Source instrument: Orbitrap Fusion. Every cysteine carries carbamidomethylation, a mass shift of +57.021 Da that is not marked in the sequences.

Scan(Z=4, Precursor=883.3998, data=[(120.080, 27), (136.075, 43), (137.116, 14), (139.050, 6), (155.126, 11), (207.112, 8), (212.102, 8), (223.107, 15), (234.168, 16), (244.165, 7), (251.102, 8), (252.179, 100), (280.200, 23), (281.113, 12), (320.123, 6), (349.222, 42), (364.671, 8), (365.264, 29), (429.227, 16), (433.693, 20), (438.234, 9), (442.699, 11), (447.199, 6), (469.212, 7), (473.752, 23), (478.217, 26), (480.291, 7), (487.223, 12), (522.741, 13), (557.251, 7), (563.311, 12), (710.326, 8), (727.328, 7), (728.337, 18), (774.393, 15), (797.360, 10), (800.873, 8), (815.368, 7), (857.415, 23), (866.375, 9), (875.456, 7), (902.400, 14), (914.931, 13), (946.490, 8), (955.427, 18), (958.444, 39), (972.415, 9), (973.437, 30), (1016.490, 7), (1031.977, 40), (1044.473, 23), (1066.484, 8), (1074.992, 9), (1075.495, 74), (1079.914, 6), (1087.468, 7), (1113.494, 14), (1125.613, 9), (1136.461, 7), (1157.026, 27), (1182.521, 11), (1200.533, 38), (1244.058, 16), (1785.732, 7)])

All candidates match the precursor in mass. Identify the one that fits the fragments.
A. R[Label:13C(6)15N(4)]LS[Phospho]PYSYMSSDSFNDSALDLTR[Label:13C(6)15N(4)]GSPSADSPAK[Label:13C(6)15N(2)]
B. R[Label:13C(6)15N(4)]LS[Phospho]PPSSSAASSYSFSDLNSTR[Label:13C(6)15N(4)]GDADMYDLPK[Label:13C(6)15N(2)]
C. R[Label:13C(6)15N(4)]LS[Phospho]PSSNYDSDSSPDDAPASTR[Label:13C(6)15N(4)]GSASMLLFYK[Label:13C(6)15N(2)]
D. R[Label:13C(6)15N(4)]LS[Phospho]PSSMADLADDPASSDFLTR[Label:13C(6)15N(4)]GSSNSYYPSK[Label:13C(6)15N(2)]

Selected: B, R[Label:13C(6)15N(4)]LS[Phospho]PPSSSAASSYSFSDLNSTR[Label:13C(6)15N(4)]GDADMYDLPK[Label:13C(6)15N(2)].

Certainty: almost certain, 99%
Labelled peaks: {"252.179": "y2", "1075.495": "y9", "136.075": "imm Y", "349.222": "b3-98", "1031.977": "y18^2", "958.444": "y17^2", "1200.533": "y21^2", "973.437": "b9", "365.264": "y3", "1157.026": "y20^2", "120.080": "imm F", "478.217": "b9-18^2", "1044.473": "b10", "857.415": "y15^2", "473.752": "b10-98^2", "280.200": "b2", "728.337": "b6", "955.427": "b9-18", "1244.058": "y22^2", "234.168": "y2-18", "774.393": "y6", "223.107": "SY-28 internal", "902.400": "b8", "1113.494": "b11-18", "137.116": "y1-18", "522.741": "b10^2", "914.931": "y16^2", "487.223": "b9^2", "442.699": "b8-18^2", "155.126": "y1", "797.360": "b7-18", "438.234": "b9-98^2", "364.671": "b6^2", "710.326": "b6-18", "946.490": "b10-98", "800.873": "y14^2", "251.102": "SY internal", "480.291": "y4", "557.251": "b11-18^2", "815.368": "b7", "1016.490": "a10", "875.456": "b9-98", "447.199": "b3"}